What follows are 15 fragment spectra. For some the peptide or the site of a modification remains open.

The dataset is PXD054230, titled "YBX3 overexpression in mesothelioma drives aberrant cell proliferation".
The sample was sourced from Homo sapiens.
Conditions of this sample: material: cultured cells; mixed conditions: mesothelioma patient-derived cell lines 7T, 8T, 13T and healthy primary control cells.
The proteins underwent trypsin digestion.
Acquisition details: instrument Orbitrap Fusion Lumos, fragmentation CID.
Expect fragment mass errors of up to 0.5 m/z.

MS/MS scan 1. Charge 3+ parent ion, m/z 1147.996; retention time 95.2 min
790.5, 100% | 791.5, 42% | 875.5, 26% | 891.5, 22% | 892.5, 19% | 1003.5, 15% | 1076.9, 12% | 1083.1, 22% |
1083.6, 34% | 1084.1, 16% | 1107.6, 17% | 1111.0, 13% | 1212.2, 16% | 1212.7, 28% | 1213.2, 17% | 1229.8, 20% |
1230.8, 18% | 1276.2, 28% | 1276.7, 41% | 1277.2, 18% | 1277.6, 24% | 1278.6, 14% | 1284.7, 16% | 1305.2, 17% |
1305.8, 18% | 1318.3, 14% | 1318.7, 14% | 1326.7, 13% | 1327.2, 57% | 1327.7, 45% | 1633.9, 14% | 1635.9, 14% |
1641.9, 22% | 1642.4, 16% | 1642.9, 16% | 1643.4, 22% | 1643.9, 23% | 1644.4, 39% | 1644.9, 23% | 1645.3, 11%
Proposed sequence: [TMTpro]-ATLK[Acetyl]DQLIYNLLK[TMTpro]EEQTPQNK[TMTpro], probability 40%; or something else, probability 60%
What each peak is: 790.5 -> y4, 891.5 -> y5, 1277.6 -> y8, 1107.6 -> y13++, 1284.7 -> y16++, 875.5 -> b5, 1003.5 -> b6, 1229.8 -> b8, 1083.6 -> b13++, 1212.2 -> b15++, 1276.7 -> b16++, 1327.2 -> b17++, 791.5 -> y4 13C, 1230.8 -> b8 13C, 1278.6 -> y8 13C

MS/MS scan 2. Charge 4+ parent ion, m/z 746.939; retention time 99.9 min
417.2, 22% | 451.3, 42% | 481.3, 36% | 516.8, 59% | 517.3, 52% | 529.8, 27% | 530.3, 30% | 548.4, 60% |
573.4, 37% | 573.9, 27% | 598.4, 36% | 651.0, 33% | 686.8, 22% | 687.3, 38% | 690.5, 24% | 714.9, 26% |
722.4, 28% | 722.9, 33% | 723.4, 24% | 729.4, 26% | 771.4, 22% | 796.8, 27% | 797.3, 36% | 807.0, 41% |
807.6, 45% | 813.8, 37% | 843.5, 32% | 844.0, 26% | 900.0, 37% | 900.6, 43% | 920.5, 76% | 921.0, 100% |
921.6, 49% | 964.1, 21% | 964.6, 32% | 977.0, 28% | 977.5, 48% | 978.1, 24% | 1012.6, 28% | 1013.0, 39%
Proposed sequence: [TMTpro]-LQLN[Deamidated]GNLQLELAQVLAQERPK[TMTpro], probability 85%; or [TMTpro]-LQLNGN[Deamidated]LQLELAQVLAQERPK[TMTpro], probability 10%
Source protein: Fatty acid synthase (FASN, P49327)
Protein positions: 1188-1208
Order taken from the database: L1-L7, Q13-V14, E18-R19
What each peak is (best match): 451.3 -> y1, 548.4 -> y2, 417.2 -> y4++, 722.9 -> y10++, 843.5 -> y12++, 900.0 -> y13++, 964.1 -> y14++, 529.8 -> b7++, 714.9 -> b10++, 771.4 -> b11++, 807.0 -> b12++, 920.5 -> b14++, 977.5 -> b15++, 1013.0 -> b16++, 530.3 -> y2-H2O

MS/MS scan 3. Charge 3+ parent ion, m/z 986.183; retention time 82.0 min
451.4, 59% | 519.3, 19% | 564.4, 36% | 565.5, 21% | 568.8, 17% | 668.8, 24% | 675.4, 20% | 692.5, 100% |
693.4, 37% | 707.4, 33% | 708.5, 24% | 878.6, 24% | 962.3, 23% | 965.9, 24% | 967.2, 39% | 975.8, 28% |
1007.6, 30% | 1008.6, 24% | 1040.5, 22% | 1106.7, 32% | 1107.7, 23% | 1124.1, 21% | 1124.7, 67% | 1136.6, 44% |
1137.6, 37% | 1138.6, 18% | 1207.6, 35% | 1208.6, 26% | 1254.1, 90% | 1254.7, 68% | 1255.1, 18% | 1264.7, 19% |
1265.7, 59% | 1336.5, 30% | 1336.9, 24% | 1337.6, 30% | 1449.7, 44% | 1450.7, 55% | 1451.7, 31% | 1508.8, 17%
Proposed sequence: [TMTpro]-MESADQAVAELN[Deamidated]GTQVESVQLK[TMTpro], probability 60%; or [TMTpro]-MESADQAVAELNGTQ[Deamidated]VESVQLK[TMTpro], probability 10%; or something else, probability 30%
What each peak is (best match): 451.4 -> y1, 564.4 -> y2, 692.5 -> y3, 878.6 -> y5, 1007.6 -> y6, 1106.7 -> y7, 519.3 -> b7++, 1136.6 -> b8, 568.8 -> b8++, 1207.6 -> b9, 1336.5 -> b10, 1449.7 -> b11, 975.8 -> b16++, 1040.5 -> b17++, 675.4 -> y3-NH3, 1124.1 -> b19-H2O++, 668.8 -> b10++ or y9++, 693.4 -> y3 13C, 1008.6 -> y6 13C, 1107.7 -> y7 13C, 1137.6 -> b8 13C, 1208.6 -> b9 13C

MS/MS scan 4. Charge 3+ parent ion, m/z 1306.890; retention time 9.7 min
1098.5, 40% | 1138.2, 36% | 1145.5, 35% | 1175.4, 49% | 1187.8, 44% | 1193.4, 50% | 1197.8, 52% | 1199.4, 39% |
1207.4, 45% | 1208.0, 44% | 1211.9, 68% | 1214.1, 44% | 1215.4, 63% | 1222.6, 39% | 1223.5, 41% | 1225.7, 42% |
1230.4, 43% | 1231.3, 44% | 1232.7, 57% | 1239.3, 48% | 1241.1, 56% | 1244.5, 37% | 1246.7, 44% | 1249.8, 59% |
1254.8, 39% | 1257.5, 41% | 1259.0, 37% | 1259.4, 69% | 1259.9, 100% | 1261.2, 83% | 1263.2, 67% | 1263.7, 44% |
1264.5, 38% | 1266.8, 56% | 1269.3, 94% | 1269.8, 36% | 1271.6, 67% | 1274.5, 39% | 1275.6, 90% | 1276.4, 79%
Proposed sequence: [TMTpro]-EVPDAC[Carbamidomethyl]FNHN[Deamidated]GEHRC[Carbamidomethyl]ENTDPGYNC[Carbamidomethyl]LPC[Carbamidomethyl]PPR as its M+1 isotope, probability 40%; or [TMTpro]-EVPDAC[Carbamidomethyl]FN[Deamidated]HNGEHRC[Carbamidomethyl]ENTDPGYNC[Carbamidomethyl]LPC[Carbamidomethyl]PPR as its M+1 isotope, probability 5%; or [TMTpro]-EVPDAC[Carbamidomethyl]FNHNGEHRC[Carbamidomethyl]EN[Deamidated]TDPGYNC[Carbamidomethyl]LPC[Carbamidomethyl]PPR as its M+1 isotope, probability 5%; or something else, probability 50%
What each peak is (best match): no assignments

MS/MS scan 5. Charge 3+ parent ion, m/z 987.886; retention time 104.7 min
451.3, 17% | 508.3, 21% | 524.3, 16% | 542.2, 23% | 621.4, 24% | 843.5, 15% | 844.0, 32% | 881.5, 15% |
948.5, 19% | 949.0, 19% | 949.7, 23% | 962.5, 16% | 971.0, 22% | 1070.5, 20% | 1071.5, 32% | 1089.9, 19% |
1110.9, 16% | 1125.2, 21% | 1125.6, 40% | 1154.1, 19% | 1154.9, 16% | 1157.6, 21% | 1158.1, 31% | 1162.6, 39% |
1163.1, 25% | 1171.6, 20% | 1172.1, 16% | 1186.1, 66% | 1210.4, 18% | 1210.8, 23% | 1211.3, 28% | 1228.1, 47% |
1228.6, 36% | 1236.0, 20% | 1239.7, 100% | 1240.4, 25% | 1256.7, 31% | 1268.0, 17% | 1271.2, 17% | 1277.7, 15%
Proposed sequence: unidentified

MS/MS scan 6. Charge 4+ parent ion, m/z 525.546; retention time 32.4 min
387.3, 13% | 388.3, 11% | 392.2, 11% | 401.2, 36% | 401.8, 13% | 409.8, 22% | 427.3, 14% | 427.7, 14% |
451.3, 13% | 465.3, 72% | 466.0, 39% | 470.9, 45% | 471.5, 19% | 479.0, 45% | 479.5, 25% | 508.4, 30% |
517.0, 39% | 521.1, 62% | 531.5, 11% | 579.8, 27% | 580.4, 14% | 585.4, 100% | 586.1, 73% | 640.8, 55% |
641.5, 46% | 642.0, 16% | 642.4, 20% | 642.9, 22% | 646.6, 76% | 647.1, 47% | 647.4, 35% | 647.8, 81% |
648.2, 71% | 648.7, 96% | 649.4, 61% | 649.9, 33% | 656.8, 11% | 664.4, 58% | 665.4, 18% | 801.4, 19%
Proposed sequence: [TMTpro]-SSGQHQN[Deamidated]DK[TMTpro]GK[TMTpro], probability 80%; or [TMTpro]-SSGQHQ[Deamidated]NDK[TMTpro]GK[TMTpro], probability 15%
Source protein: Basigin (BSG, P35613)
Protein positions: 367-377
What each peak is (best match): 451.3 -> y1, 508.4 -> y2, 586.1 -> y5++, 392.2 -> b1, 664.4 -> b4, 801.4 -> b5, 401.2 -> b5++, 465.3 -> b6++, 580.4 -> b8++, 531.5 -> b9+++, 479.5 -> b2 or y7+++, 521.1 -> precursor-H2O++++, 665.4 -> b4 13C

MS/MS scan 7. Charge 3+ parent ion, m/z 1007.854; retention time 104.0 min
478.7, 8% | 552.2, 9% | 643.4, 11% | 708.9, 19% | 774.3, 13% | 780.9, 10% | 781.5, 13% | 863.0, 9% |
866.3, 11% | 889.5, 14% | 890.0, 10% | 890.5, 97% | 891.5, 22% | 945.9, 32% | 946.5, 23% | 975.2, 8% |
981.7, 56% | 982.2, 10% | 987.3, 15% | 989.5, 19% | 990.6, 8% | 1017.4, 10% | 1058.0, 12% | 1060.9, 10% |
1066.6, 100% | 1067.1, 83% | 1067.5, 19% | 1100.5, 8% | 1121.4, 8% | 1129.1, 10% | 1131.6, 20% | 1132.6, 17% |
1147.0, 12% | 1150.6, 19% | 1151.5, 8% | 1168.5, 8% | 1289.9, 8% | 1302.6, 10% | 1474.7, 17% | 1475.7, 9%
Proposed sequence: [TMTpro]-HSQDLAFLSMLN[Deamidated]DIAAVPATAMPFR, probability 85%; or something else, probability 15%
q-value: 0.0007
Source protein: Fatty acid synthase (FASN, P49327)
Protein positions: 444-468
Order taken from the database: H1-A6, L8-L11, N12-D13, P18-A19, T20-M22, P23-R25
What each peak is: 890.5 -> y8, 989.5 -> y9, 1131.6 -> y11, 1474.7 -> y14, 478.7 -> b6++, 552.2 -> b7++, 774.3 -> b11++, 889.5 -> b13++, 945.9 -> b14++, 981.7 -> b15++, 1017.4 -> b16++, 1066.6 -> b17++, 1150.6 -> b19++, 1302.6 -> b22++, 891.5 -> y8 13C, 990.6 -> y9 13C, 1132.6 -> y11 13C, 1475.7 -> y14 13C

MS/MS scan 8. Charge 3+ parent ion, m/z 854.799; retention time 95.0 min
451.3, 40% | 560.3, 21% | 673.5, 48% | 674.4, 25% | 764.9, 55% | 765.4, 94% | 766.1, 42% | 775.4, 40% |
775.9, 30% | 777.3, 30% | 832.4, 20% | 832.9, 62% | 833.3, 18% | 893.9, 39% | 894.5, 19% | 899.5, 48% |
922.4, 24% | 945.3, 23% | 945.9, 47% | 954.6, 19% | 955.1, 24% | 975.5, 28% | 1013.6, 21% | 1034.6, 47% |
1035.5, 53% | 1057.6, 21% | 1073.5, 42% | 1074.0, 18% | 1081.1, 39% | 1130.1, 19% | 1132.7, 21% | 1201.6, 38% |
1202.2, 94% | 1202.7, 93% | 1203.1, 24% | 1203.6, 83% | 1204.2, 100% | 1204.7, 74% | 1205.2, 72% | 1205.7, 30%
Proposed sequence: no reliable match

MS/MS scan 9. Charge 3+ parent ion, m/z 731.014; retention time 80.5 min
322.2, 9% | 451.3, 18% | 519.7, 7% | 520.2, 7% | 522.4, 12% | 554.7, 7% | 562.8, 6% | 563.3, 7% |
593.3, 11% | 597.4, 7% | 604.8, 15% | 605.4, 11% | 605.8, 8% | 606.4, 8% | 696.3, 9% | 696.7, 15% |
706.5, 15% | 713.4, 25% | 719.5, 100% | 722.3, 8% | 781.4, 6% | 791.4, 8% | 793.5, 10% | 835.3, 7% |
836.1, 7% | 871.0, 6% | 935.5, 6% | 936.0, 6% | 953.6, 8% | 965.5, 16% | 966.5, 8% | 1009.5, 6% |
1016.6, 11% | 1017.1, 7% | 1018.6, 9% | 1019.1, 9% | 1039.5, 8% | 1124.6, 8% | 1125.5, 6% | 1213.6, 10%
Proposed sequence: [TMTpro]-VMNMEESTN[Deamidated]GSLAAEFR, probability 35%; or [TMTpro]-VMN[Deamidated]MEESTNGSLAAEFR, probability 5%; or something else, probability 60%
What each peak is (best match): 322.2 -> y2, 451.3 -> y3, 522.4 -> y4, 593.3 -> y5, 706.5 -> y6, 793.5 -> y7, 965.5 -> y9, 835.3 -> b13++, 871.0 -> b14++, 935.5 -> b15++, 604.8 -> b8-H2O++, 966.5 -> y9 13C

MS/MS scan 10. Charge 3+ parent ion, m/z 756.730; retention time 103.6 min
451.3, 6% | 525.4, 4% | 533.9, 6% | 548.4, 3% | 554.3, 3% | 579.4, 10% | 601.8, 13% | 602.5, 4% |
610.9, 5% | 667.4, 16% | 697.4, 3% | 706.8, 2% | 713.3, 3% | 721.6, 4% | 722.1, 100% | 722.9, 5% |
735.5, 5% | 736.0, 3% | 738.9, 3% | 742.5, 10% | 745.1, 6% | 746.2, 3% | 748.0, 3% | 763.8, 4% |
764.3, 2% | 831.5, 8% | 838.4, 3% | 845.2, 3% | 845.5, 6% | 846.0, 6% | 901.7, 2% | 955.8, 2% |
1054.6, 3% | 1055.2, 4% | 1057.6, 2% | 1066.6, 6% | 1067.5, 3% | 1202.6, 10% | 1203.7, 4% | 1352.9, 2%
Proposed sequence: [TMTpro]-FMNPFNM[Oxidation]PNLYQK[TMTpro], probability 55%; or [TMTpro]-FM[Oxidation]NPFNMPNLYQK[TMTpro], probability 35%
Source protein: Stress-induced-phosphoprotein 1 (STIP1, P31948)
Protein positions: 124-136
What each peak is (best match): 451.3 -> y1, 579.4 -> y2, 742.5 -> y3, 1066.6 -> y6, 533.9 -> y6++, 697.4 -> b3, 1202.6 -> b7, 601.8 -> b7++, 763.8 -> b10++, 845.5 -> b11++, 1067.5 -> y6 13C, 1203.7 -> b7 13C

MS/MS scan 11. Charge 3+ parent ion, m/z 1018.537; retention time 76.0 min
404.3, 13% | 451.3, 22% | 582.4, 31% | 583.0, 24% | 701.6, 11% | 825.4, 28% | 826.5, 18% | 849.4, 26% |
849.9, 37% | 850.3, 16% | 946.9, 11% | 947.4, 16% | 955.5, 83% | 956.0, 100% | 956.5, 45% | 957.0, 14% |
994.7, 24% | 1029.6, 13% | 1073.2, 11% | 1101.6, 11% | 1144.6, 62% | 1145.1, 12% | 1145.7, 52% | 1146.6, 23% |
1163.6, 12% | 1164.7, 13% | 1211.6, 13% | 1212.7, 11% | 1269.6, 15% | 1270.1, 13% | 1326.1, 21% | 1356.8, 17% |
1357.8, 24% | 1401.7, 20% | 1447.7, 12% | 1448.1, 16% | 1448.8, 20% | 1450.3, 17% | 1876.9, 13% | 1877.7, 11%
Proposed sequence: [TMTpro]-VIAINVDDPDAANYN[Deamidated]DINDVK[TMTpro]R, probability 35%; or something else, probability 65%
What each peak is: 1163.6 -> y7, 582.4 -> y7++, 849.9 -> y12++, 955.5 -> y14++, 1269.6 -> y20++, 1326.1 -> y21++, 404.3 -> b1, 701.6 -> b4, 1029.6 -> b7, 1144.6 -> b8, 1356.8 -> b10, 994.7 -> b16-H2O++

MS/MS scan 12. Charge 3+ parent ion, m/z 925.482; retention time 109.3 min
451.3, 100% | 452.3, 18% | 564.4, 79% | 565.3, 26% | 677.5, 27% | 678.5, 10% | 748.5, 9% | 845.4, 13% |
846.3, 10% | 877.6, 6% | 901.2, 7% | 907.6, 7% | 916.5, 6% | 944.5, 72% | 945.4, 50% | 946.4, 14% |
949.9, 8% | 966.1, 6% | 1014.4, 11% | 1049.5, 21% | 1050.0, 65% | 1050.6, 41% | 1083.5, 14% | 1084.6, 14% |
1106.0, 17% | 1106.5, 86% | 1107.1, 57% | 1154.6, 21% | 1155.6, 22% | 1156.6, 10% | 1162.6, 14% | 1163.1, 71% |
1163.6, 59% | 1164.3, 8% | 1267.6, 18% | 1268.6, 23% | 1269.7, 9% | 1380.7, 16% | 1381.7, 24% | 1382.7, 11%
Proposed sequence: NAIDDGC[Carbamidomethyl]VVPGAGAVEVAMAEALIK[TMTpro], probability 90%
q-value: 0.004
Source protein: T-complex protein 1 subunit zeta (CCT6A, P40227)
Protein positions: 400-424
Order taken from the database: N1-V8, P10-A20
What each peak is: 451.3 -> y1, 564.4 -> y2, 677.5 -> y3, 748.5 -> y4, 877.6 -> y5, 845.4 -> b8, 944.5 -> b9, 949.9 -> b20++, 1014.4 -> b21++, 1049.5 -> b22++, 1106.0 -> b23++, 1162.6 -> b24++, 452.3 -> y1 13C, 565.3 -> y2 13C, 678.5 -> y3 13C, 945.4 -> b9 13C

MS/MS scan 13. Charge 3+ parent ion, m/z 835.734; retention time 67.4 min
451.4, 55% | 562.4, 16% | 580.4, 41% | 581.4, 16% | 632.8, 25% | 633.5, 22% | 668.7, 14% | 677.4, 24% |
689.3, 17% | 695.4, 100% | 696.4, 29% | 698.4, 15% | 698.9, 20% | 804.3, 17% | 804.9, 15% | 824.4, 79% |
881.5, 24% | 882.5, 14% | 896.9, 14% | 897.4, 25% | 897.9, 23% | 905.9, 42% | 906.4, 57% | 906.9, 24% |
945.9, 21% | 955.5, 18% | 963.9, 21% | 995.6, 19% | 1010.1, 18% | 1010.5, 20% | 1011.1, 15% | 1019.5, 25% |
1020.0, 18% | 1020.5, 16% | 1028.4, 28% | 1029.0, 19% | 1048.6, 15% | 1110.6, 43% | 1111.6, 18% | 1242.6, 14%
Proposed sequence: DEELEK[TMTpro]DTMDNWDEK[TMTpro], probability 99%
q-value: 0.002
Source protein: Zinc finger CCCH domain-containing protein 15 (ZC3H15, Q8WU90)
Protein positions: 142-156
Order taken from the database: D1-L4, D7-T8
What each peak is: 451.4 -> y1, 580.4 -> y2, 695.4 -> y3, 881.5 -> y4, 995.6 -> y5, 1110.6 -> y6, 945.9 -> y10++, 1010.5 -> y11++, 1048.6 -> b6, 632.8 -> b8++, 698.4 -> b9++, 905.9 -> b12++, 1028.4 -> b14++, 562.4 -> y2-H2O, 677.4 -> y3-H2O, 581.4 -> y2 13C, 696.4 -> y3 13C, 882.5 -> y4 13C, 1111.6 -> y6 13C

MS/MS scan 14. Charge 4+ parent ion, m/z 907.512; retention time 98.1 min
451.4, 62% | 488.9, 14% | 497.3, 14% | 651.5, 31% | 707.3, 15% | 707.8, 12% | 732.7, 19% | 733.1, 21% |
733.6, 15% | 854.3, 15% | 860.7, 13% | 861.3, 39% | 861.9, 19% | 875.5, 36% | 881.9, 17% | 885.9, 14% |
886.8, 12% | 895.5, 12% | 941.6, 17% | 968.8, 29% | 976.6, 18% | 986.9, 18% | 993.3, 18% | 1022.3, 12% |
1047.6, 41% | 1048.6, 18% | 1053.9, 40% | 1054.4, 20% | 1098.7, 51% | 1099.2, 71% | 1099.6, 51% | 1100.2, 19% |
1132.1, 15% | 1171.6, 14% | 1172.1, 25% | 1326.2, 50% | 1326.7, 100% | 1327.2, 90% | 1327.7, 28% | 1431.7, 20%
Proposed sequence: [TMTpro]-LVQN[Deamidated]GTEPSSLPFLDPNARPLVPEVSIK[TMTpro], probability 50%; or something else, probability 50%
What each peak is: 451.4 -> y1, 651.5 -> y3, 976.6 -> y6, 488.9 -> y6++, 1098.7 -> y17++, 733.1 -> y17+++, 1047.6 -> b7, 1431.7 -> b11, 895.5 -> b14++, 1172.1 -> b19++, 1326.7 -> b22++, 1048.6 -> b7 13C

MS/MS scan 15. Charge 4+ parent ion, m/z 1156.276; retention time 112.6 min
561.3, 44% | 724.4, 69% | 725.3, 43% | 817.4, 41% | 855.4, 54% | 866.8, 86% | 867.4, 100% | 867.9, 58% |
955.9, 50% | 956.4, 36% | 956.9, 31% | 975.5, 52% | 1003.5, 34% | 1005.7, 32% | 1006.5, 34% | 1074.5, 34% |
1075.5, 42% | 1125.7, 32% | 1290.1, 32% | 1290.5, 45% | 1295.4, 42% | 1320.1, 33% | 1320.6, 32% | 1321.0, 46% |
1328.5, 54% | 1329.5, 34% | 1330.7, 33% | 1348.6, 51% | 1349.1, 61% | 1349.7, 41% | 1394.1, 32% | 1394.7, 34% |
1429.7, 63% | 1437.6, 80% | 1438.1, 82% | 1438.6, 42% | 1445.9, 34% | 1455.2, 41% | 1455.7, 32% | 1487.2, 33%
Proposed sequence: [TMTpro]-AVYDYSAADEDEVSFQDGDTIVNVQQIDDGWM[Oxidation]YGTVER as its M+1 isotope, probability 45%; or [TMTpro]-AVYDYSAADEDEVSFQDGDTIVNVQQIDDGW[Oxidation]MYGTVER as its M+1 isotope, probability 10%; or something else, probability 45%
What each peak is (best match): 561.3 -> y5, 724.4 -> y6, 1328.5 -> y23++, 1003.5 -> b6, 1074.5 -> b7, 1348.6 -> b22++